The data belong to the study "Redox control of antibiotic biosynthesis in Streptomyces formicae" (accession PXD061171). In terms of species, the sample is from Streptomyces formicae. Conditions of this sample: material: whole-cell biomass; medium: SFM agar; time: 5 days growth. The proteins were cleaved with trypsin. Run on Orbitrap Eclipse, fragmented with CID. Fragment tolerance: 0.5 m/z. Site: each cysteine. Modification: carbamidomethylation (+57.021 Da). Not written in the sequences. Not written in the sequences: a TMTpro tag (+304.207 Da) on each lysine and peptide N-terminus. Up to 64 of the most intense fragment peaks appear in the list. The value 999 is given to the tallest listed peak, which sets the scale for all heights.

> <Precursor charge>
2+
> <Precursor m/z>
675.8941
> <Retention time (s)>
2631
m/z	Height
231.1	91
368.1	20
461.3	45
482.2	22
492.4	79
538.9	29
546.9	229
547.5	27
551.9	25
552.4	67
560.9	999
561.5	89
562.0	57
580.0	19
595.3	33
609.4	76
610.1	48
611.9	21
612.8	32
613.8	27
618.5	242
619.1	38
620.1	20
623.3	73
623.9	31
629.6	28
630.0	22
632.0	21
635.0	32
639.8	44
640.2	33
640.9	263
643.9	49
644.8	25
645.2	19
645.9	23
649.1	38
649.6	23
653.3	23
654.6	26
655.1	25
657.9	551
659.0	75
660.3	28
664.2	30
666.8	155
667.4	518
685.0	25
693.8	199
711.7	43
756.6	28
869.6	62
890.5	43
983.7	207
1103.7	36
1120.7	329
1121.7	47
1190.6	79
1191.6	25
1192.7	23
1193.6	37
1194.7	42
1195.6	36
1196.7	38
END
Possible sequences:
* RPVVINHPD (very strong)
PTMs: only the fixed ones | Elemental formula: C54[13C]7H100N16[15N]2O16 | Monoisotopic mass: 1349.7740 Da | Precursor error: -0.3 ppm | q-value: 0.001 | Protein match: Dihydrolipoamide acetyltransferase component of pyruvate dehydrogenase complex (KY5_2166, A0A291Q6W9) | Location: 533-541 | Organism: Streptomyces formicae | Observed mass: 1349.774 Da | Order not fixed by the main ion series: P2-V4, P8-D9
Peak annotations: 231.1 = y2 | 368.1 = y3 | 482.2 = y4 | 595.3 = y5 | 890.5 = y8 | 461.3 = b1 | 756.6 = b4 | 869.6 = b5 | 983.7 = b6 | 1120.7 = b7 | 560.9 = b7(2+) | 1103.7 = b7-NH3 | 666.8 = parent-H2O(2+) | 1121.7 = b7 M+1